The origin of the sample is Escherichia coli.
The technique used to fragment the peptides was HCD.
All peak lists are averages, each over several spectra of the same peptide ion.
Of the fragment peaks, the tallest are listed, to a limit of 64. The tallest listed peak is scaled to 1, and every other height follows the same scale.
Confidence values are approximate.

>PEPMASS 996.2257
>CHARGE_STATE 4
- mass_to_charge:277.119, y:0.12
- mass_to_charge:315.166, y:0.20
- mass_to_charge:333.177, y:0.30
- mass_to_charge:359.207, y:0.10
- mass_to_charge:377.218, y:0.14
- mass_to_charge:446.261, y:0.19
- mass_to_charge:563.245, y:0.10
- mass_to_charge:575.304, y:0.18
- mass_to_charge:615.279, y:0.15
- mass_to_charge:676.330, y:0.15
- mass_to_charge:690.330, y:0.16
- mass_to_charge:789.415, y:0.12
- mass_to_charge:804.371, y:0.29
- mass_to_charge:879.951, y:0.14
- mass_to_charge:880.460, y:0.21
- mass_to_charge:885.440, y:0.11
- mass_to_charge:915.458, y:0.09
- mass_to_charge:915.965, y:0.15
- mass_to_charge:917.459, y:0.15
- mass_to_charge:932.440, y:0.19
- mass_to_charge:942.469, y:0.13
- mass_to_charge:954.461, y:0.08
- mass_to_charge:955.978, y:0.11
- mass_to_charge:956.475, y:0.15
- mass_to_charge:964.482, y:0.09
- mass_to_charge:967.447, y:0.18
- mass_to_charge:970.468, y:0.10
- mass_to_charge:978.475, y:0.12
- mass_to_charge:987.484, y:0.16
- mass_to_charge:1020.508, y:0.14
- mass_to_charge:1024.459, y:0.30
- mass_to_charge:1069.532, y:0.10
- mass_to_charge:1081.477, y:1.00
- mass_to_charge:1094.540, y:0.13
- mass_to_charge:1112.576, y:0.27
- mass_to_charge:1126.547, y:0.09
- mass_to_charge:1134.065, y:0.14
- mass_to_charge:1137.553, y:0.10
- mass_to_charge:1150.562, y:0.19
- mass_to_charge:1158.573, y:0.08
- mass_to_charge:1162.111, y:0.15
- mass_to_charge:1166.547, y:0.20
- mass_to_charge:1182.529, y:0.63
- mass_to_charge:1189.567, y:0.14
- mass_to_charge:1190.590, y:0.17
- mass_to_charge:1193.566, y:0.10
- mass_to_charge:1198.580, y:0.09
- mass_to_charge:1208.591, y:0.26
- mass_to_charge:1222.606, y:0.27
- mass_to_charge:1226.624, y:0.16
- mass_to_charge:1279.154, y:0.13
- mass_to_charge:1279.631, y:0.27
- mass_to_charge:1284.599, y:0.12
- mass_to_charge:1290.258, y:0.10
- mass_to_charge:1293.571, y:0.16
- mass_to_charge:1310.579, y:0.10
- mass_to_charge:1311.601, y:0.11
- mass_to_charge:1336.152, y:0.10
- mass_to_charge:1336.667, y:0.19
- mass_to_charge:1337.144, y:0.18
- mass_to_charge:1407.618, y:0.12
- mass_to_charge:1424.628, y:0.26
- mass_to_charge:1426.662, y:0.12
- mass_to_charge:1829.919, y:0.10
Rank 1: IGSFEAALLAYVDRDHAPLM[+15.9949]QEIN[+0.9840]QTGGYNDEIEGK
Confidence: 0.95
Modifications: oxidation on M20 and deamidation on N24
Chemical formula: C173H265N45O61S
Bond coverage: 18 of 35
Source protein: ATP synthase subunit alpha (atpA, P0ABB0)
Species: Escherichia coli
Order not shown by the fragments: G2-A6, L9-H16, P18-E22, E34-K36
Annotated peaks:
333.177: y3 +EGK
446.261: y4 +I
575.304: y5 +E
690.330: y6 +D
804.371: y7 +N
967.447: y8 +Y
1024.459: y9 +G
1081.477: y10 +G
1182.529: y11 +T
1310.579: y12 +Q
1126.547: y30^3+
1290.258: y35^3+
676.330: b7
789.415: b8 +L
879.951: b16^2+
1829.919: b17 +A
915.458: b17^2+
1222.606: b22^2+
1279.154: b23^2+ +I
1336.667: b24^2+ +N[+0.9840]
315.166: y3-H2O
1293.571: y12-NH3
1407.618: y13-H2O
277.119: internal FE
615.279: internal PLM[+15.9949]QE
880.460: b16^2+ 13C
915.965: b17^2+ 13C
1311.601: y12 13C